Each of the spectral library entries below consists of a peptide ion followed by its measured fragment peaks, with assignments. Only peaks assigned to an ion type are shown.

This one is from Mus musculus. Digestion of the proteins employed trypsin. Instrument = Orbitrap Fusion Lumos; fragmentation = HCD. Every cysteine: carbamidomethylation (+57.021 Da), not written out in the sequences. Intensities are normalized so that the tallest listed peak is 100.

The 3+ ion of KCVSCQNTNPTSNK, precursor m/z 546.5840
129.1015	100	y1-H2O
133.0423	28	immonium C(cam)
147.1122	25	y1
198.0861	27	NT-H2O internal
216.0966	24	NT internal
261.1528	28	y2
273.6473	88	y5++
309.1261	32	b5-H2O++
347.1414	24	CVS internal
348.1858	76	y3
388.1999	74	b3
449.2372	49	y4
457.2238	47	b4-H2O
475.2395	34	b4
480.7053	38	b8-H2O++
489.7122	30	b8++
528.2749	41	y5-H2O
529.2625	22	y5-NH3
635.2626	58	b5
660.3325	78	y6
761.3804	67	y7
763.3260	65	b6
858.3943	35	y8-NH3
875.4233	53	y8
877.3596	28	b7
Confidence: almost certain

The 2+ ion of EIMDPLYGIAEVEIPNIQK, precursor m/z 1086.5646
183.1488	9	PL-CO internal
211.1448	8	PL internal
212.1033	8	PN internal
215.1391	20	a2
243.1341	24	b2
247.0742	9	MD internal
453.2444	12	PNIQ internal
471.1862	9	b4-H2O
544.3150	10	PLYGI internal
568.2412	9	b5-H2O
599.3533	100	y5
681.3324	8	b6-H2O
712.4404	15	y6
841.4800	15	y7
842.4673	9	y15++
919.4306	11	b8
940.5551	19	y8
1069.6011	17	y9
1140.6335	30	y10
1310.7402	26	y12
1473.7994	10	y13
Confidence: almost certain

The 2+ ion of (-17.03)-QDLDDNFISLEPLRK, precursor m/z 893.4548
120.0800	19	immonium F
129.1017	12	y1-H2O
201.1213	10	IS internal
227.1011	7	EP internal
340.1501	12	b3
455.1772	15	b4
513.3499	59	y4
570.2064	12	b5
608.8574	13	y10++
642.3952	22	y5
666.3685	14	y11++
684.2452	23	b6
755.4810	19	y6
831.3169	77	b7
842.5107	100	y7
884.4567	9	precursor-H2O++
955.5936	45	y8
1102.6614	18	y9
Confidence: almost certain